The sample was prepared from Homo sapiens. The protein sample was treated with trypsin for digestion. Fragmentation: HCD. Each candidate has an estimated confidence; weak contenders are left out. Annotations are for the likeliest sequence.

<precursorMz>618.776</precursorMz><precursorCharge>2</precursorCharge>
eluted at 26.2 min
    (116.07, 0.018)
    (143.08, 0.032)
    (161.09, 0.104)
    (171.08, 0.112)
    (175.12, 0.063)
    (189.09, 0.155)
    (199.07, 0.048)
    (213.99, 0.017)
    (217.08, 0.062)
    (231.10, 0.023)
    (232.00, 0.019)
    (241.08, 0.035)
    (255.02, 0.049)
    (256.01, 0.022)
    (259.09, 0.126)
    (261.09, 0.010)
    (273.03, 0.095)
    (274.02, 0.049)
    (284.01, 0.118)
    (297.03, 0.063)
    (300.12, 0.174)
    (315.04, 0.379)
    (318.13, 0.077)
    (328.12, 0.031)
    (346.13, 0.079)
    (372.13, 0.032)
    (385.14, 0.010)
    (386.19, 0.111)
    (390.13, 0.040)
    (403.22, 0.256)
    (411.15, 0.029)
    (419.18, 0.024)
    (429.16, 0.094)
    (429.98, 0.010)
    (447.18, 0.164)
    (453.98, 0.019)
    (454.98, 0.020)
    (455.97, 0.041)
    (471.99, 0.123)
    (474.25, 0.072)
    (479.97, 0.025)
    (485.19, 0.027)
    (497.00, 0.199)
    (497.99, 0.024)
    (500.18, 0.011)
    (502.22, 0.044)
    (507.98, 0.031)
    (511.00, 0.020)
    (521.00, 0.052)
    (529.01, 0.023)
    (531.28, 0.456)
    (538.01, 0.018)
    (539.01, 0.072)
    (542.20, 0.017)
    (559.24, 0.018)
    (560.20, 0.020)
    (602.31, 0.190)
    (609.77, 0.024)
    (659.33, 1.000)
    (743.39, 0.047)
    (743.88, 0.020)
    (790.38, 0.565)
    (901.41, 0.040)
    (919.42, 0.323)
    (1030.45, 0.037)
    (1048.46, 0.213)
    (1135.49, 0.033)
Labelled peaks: 175.12 is y1, 403.22 is y3, 474.25 is y4, 531.28 is y5, 602.31 is y6, 659.33 is y7, 790.38 is y8, 919.42 is y9, 1048.46 is y10, 1135.49 is y11, 189.09 is b2, 318.13 is b3, 447.18 is b4, 386.19 is y3-NH3, 901.41 is y9-H2O, 1030.45 is y10-H2O, 171.08 is b2-H2O, 300.12 is b3-H2O, 429.16 is b4-H2O, 560.20 is b5-H2O, 161.09 is a2, 419.18 is a4, 609.77 is p-H2O++, 199.07 is internal-SE-H2O, 217.08 is internal-SE, 231.10 is internal-EE-CO, 241.08 is internal-EE-H2O, 259.09 is internal-EE, 261.09 is internal-EM, 328.12 is internal-SEE-H2O, 346.13 is internal-SEE, 372.13 is internal-EEM-H2O, 390.13 is internal-EEM
Assignment: TSEEMGAGAPMR (0.99)
Molecular formula: C48H81N15O19S2; Bonds covered: 10 of 11; Stretches of unproven order: P10-M11